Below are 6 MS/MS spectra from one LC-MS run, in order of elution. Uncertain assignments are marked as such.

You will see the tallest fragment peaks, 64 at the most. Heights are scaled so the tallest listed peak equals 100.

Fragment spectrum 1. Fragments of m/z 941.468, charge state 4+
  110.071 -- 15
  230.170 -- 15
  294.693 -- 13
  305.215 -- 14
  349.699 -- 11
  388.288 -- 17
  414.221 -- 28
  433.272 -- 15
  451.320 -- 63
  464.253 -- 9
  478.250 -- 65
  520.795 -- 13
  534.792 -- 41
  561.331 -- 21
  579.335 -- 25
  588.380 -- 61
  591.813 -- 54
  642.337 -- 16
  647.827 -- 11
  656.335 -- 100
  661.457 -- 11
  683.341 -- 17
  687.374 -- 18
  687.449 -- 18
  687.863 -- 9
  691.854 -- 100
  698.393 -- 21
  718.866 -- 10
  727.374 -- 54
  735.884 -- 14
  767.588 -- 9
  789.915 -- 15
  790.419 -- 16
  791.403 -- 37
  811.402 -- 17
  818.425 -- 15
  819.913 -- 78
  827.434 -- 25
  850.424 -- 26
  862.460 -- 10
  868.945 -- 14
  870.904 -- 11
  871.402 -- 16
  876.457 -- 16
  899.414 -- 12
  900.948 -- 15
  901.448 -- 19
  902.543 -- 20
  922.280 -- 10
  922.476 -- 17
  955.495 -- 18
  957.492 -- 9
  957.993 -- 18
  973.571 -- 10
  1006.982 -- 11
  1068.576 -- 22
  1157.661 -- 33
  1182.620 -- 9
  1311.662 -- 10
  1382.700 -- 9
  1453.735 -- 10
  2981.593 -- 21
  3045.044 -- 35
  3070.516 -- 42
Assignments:
m/z 451.320: y_1 +K(tmtpro)
m/z 588.380: y_2 +H
m/z 294.693: y_2²⁺
m/z 687.449: y_3 +V
m/z 902.543: y_5 +SQ
m/z 973.571: y_6 +A
m/z 1157.661: y_8 +PS
m/z 579.335: y_8²⁺
m/z 870.904: y_13²⁺
m/z 899.414: y_14²⁺ +G
m/z 433.272: b_1 +(tmtpro)-Q
m/z 561.331: b_2 +Q
m/z 698.393: b_3 +H
m/z 349.699: b_3²⁺
m/z 827.434: b_4 +E
m/z 414.221: b_4²⁺
m/z 955.495: b_5 +Q
m/z 478.250: b_5²⁺
m/z 1068.576: b_6 +L
m/z 534.792: b_6²⁺
m/z 1182.620: b_7 +N
m/z 591.813: b_7²⁺
m/z 1311.662: b_8 +E
m/z 656.335: b_8²⁺
m/z 1382.700: b_9 +A
m/z 691.854: b_9²⁺
m/z 1453.735: b_10 +A
m/z 727.374: b_10²⁺
m/z 791.403: b_11²⁺ +Q
m/z 819.913: b_12²⁺ +G
m/z 876.457: b_13²⁺ +I
m/z 850.424: y_14-H3PO4²⁺
m/z 900.948: y_15-H3PO4²⁺
m/z 957.492: y_16-H3PO4²⁺
m/z 647.827: b_8-NH3²⁺
m/z 683.341: b_9-NH3²⁺
m/z 811.402: b_12-NH3²⁺
m/z 110.071: imm(H)
m/z 305.215: whole tag
m/z 871.402: y_13²⁺ M+1
m/z 901.448: y_15-H3PO4²⁺ M+1
m/z 957.993: y_16-H3PO4²⁺ M+1
Plausible peptides: {"(tmtpro)-QQHEQLNEAAQGILTGPGDM(ox)S(ph)PSASQVHK(tmtpro)": "99%"}
Monoisotopic mass: 3761.8329 Da | Intensity explained: 77% | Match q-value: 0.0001 | Protein: Microtubule-actin cross-linking factor 1, isoforms 1/2/3/4 (Macf1, Q9QXZ0) | Organism: Mus musculus | Measured neutral mass: 3761.843 Da

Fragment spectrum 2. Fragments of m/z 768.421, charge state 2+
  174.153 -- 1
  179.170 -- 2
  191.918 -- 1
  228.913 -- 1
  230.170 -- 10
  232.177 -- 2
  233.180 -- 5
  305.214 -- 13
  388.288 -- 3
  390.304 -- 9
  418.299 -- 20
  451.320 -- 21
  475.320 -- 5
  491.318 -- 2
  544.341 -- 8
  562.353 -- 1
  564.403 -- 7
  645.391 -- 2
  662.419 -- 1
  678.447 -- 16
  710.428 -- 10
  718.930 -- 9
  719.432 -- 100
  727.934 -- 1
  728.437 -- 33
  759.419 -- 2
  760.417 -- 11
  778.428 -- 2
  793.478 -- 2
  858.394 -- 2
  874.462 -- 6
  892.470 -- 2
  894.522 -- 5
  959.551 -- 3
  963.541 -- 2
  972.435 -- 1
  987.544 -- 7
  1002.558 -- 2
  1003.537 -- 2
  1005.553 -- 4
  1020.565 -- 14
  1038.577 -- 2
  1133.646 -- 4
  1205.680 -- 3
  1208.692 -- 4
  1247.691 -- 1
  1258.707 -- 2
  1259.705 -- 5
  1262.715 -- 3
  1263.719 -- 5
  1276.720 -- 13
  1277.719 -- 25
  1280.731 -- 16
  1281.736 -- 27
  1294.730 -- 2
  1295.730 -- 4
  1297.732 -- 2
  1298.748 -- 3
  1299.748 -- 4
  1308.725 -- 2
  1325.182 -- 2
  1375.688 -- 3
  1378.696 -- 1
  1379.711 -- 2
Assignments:
m/z 451.320: y_1 +K(tmtpro)
m/z 564.403: y_2 +I
m/z 678.447: y_3 +N
m/z 793.478: y_4 +D
m/z 894.522: y_5 +T
m/z 418.299: b_1 +(tmtpro)-I
m/z 475.320: b_2 +G
m/z 858.394: b_5 +S(ph)TD
m/z 972.435: b_6 +N
m/z 963.541: y_6-H3PO4
m/z 1020.565: y_7-H3PO4
m/z 544.341: b_3-H3PO4
m/z 645.391: b_4-H3PO4
m/z 760.417: b_5-H3PO4
m/z 874.462: b_6-H3PO4
m/z 987.544: b_7-H3PO4
m/z 390.304: a_1
m/z 719.432: precursor-H3PO4²⁺
m/z 759.419: precursor-H2O²⁺
m/z 305.214: whole tag
Plausible peptides: {"(tmtpro)-IGS(ph)TDNIK(tmtpro)": "95%", "(tmtpro)-IGST(ph)DNIK(tmtpro)": "5%"}
Monoisotopic mass: 1534.8253 Da | Intensity explained: 52% | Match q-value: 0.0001 | Protein: Microtubule-associated protein 2 (Map2, P20357) | Organism: Mus musculus | Measured neutral mass: 1534.827 Da

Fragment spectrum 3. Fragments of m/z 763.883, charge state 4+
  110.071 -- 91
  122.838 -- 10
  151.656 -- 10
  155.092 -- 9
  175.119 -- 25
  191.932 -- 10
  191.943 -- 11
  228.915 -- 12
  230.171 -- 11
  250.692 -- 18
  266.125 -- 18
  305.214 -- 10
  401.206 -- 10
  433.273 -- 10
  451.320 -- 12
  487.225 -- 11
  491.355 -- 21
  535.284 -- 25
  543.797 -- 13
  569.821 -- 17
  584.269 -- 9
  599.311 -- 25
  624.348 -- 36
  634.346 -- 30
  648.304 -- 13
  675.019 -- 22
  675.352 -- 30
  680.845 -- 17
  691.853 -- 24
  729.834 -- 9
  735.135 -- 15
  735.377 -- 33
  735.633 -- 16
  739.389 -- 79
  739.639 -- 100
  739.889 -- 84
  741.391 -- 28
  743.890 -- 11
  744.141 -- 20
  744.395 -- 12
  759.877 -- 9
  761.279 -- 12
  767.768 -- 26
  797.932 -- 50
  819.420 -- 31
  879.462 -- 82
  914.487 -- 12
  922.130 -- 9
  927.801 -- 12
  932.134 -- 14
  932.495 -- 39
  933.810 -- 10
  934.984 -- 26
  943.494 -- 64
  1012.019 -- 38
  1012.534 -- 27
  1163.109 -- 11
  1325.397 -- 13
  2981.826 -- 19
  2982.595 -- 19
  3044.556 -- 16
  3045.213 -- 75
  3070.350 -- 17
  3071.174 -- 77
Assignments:
m/z 175.119: y_1 +R
m/z 624.348: y_6
m/z 569.821: y_11²⁺
m/z 634.346: y_12²⁺ +E
m/z 691.853: y_13²⁺ +D
m/z 741.391: y_14²⁺ +V
m/z 797.932: y_15²⁺ +L
m/z 879.462: y_16²⁺ +Y
m/z 943.494: y_17²⁺ +Q
m/z 1012.019: y_18²⁺ +H
m/z 675.019: y_18³⁺
m/z 433.273: b_1 +(tmtpro)-Q
m/z 584.269: b_7²⁺
m/z 648.304: b_8²⁺ +Q
m/z 729.834: b_9²⁺ +Y
m/z 934.984: y_17-NH3²⁺
m/z 819.420: b_5-H3PO4
m/z 932.495: b_6-H3PO4
m/z 535.284: b_7-H3PO4²⁺
m/z 599.311: b_8-H3PO4²⁺
m/z 680.845: b_9-H3PO4²⁺
m/z 739.389: precursor-H3PO4⁴⁺
m/z 266.125: internal HQ
m/z 401.206: internal ESAI
m/z 110.071: imm(H)
m/z 305.214: whole tag
m/z 675.352: y_18³⁺ M+1
m/z 739.639: precursor-H3PO4⁴⁺ M+1
m/z 739.889: precursor-H3PO4⁴⁺ M+2
Plausible peptides: {"(tmtpro)-QS(ph)ETSIHQYLVDESAISRPPPSAR": "90%", "(tmtpro)-QSET(ph)SIHQYLVDESAISRPPPSAR": "5%"}
Monoisotopic mass: 3051.4987 Da | Intensity explained: 62% | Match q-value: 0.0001 | Protein: STE20-related kinase adapter protein beta (Stradb, Q8K4T3) | Organism: Mus musculus | Measured neutral mass: 3051.503 Da

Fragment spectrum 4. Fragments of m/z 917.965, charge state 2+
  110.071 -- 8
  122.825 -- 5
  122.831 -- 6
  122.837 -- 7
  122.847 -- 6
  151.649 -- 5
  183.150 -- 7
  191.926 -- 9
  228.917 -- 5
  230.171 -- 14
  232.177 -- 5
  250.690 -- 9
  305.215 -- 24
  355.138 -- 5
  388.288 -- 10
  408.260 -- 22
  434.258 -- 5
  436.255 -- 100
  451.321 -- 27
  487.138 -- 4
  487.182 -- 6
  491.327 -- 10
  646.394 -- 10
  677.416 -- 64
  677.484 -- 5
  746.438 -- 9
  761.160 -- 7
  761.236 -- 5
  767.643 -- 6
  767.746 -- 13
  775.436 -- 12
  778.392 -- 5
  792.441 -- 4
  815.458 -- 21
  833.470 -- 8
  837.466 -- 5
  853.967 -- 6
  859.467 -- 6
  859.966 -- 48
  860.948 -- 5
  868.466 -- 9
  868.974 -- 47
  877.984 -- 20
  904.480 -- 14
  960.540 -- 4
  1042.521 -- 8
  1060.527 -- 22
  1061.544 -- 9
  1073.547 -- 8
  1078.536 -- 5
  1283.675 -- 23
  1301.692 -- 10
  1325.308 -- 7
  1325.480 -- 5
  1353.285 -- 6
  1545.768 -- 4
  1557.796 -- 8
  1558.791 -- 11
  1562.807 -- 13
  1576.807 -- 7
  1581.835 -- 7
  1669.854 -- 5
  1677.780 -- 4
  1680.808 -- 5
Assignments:
m/z 451.321: y_1 +K(tmtpro)
m/z 677.416: y_3 +PE
m/z 436.255: b_1 +(tmtpro)-M
m/z 646.394: b_3 +PI
m/z 775.436: b_4 +E
m/z 904.480: b_5 +E
m/z 746.438: y_4-H3PO4
m/z 833.470: y_5-H3PO4
m/z 1301.692: y_9-H3PO4
m/z 1060.527: b_7-H3PO4
m/z 408.260: a_1
m/z 868.974: precursor-H3PO4²⁺
m/z 305.215: whole tag
Plausible peptides: {"(tmtpro)-MPIEESS(ph)PEK(tmtpro)": "95%", "(tmtpro)-MPIEES(ph)SPEK(tmtpro)": "5%"}
Monoisotopic mass: 1833.9081 Da | Intensity explained: 46% | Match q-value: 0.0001 | Protein: Nuclear receptor corepressor 1 (Ncor1, Q60974) | Organism: Mus musculus | Measured neutral mass: 1833.915 Da

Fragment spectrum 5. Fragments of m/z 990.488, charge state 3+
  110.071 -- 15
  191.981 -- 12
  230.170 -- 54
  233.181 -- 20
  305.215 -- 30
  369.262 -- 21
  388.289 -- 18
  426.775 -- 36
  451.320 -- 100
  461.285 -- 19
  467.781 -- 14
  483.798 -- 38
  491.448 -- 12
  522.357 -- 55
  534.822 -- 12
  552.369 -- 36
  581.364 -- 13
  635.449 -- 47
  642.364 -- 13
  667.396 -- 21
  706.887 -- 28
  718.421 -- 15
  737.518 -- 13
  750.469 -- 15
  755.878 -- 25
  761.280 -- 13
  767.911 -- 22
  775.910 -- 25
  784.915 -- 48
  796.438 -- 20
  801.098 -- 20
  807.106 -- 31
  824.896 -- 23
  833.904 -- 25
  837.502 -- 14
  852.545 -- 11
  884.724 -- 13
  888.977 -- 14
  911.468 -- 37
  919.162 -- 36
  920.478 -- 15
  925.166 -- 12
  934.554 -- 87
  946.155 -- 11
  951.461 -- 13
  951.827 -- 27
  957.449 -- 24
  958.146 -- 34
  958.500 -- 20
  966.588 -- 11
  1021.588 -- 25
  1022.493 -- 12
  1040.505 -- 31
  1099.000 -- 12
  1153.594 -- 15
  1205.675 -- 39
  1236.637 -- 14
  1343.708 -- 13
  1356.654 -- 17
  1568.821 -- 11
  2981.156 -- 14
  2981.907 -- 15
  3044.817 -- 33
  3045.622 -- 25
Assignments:
m/z 451.320: y_1 +K(tmtpro)
m/z 522.357: y_2 +A
m/z 750.469: y_4 +DL
m/z 837.502: y_5 +S
m/z 934.554: y_6 +P
m/z 467.781: y_6²⁺
m/z 1021.588: y_7 +S
m/z 1205.675: y_9 +PS
m/z 737.518: b_1 +(tmtpro)-K(tmtpro)
m/z 369.262: b_1²⁺
m/z 852.545: b_2 +D
m/z 426.775: b_2²⁺
m/z 755.878: b_7²⁺
m/z 461.285: b_3-H3PO4²⁺
m/z 534.822: b_4-H3PO4²⁺
m/z 642.364: b_6-H3PO4²⁺
m/z 706.887: b_7-H3PO4²⁺
m/z 833.904: b_9-H3PO4²⁺
m/z 305.215: whole tag
Plausible peptides: {"(tmtpro)-K(tmtpro)DS(ph)FSQESS(ph)PSSPSDLAK(tmtpro)": "80%", "(tmtpro)-K(tmtpro)DS(ph)FSQES(ph)SPSSPSDLAK(tmtpro)": "20%"}
Protein: Protein piccolo (Pclo, Q9QYX7) | Organism: Mus musculus | Measured neutral mass: 2968.442 Da

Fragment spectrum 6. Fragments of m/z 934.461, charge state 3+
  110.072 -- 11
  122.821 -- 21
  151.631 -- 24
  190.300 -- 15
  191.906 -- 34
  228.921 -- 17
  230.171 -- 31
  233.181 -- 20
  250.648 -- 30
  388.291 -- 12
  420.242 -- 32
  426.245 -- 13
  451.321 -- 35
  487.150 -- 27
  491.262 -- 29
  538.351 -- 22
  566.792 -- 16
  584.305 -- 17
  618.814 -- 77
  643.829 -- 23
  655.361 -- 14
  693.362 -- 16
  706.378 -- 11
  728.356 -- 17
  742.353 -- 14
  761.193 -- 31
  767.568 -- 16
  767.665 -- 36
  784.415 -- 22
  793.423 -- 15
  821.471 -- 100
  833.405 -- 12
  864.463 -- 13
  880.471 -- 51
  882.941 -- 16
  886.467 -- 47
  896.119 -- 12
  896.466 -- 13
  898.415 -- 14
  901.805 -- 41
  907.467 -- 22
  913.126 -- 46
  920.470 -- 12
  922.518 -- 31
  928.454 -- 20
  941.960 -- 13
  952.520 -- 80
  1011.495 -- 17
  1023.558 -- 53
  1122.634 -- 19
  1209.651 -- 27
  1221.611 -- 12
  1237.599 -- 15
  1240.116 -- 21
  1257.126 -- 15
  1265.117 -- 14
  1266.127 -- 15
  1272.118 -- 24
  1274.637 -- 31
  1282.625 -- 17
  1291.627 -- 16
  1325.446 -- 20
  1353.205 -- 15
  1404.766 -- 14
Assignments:
m/z 451.321: y_1 +K(tmtpro)
m/z 538.351: y_2 +S
m/z 821.471: y_5 +PGE
m/z 922.518: y_6 +T
m/z 1122.634: y_8 +SL
m/z 420.242: b_1 +(tmtpro)-D
m/z 898.415: b_5
m/z 1011.495: b_6 +L
m/z 584.305: b_7²⁺ +R
m/z 618.814: b_8-H3PO4²⁺
m/z 941.960: b_14-H3PO4²⁺
m/z 901.805: precursor-H3PO4³⁺
m/z 913.126: precursor-CH4SO³⁺
m/z 928.454: precursor-H2O³⁺
Plausible peptides: {"(tmtpro)-DYGEELRS(ph)PM(ox)TSLTPGESK(tmtpro)": "98%"}
Monoisotopic mass: 2800.3487 Da | Intensity explained: 31% | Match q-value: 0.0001 | Protein: Synaptotagmin-11 (Syt11, Q9R0N3) | Organism: Mus musculus | Measured neutral mass: 2800.361 Da

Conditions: Sample origin: Mus musculus. The study characterises knock-in mice carrying a human autism-linked Dyrk1a frameshift mutation (I48K) and tests whether early chronic lithium treatment rescues their phenotypes. Whole-brain phospho-proteomes were compared between wild-type and mutant mice, vehicle- or lithium-treated, at postnatal day 21. Only two fraction runs are deposited, so each run likely holds several conditions. Conditions of this sample: material: whole brain; time: postnatal day 21; extract: phosphopeptide immunoaffinity enrichment. Proteins were subjected to digestion with trypsin. Mass spectrometer Orbitrap Fusion, fragmentation HCD.